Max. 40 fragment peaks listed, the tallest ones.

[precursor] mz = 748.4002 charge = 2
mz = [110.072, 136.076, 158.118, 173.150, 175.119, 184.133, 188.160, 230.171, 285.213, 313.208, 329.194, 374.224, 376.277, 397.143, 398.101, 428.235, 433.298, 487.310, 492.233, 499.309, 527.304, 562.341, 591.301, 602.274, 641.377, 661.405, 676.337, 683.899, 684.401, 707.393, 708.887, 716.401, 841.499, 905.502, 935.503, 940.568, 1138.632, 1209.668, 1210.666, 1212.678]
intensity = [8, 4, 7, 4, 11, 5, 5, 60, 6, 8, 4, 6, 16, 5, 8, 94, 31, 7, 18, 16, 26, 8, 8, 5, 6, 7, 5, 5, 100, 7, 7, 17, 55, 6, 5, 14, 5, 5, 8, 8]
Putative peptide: (tmt)-M(ox)DVPM(ox)VEGK(tmt)
How sure: 0.90
Elemental formula: C58[13C]8H112N12[15N]2O20S2 | Error: +2.0 ppm | Share of listed intensity explained: 57% | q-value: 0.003 | Measured neutral mass: 1494.786 Da | Stretches of unproven order: M1-D2, P4-M5
Assignments: 230.171 (intact tag) | 376.277 (y1) | 428.235 (b2-CH4SO) | 433.298 (y2) | 492.233 (b2) | 527.304 (b3-CH4SO) | 562.341 (y3) | 591.301 (b3) | 661.405 (y4) | 716.401 (precursor-CH4SO++) | 841.499 (y6-CH4SO) | 905.502 (y6) | 940.568 (y7-CH4SO)

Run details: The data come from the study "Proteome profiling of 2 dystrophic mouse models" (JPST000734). Sample from Mus musculus. Conditions of this sample: strain: C57BL/6 background; material: tibialis anterior muscle; health: mixed: healthy and Duchenne muscular dystrophy models; multiplexed genotypes: wild type, mdx, mdx52 (3 mice each); fraction: IEF fraction 36. The digesting enzyme was trypsin. These are HCD spectra acquired on Q Exactive.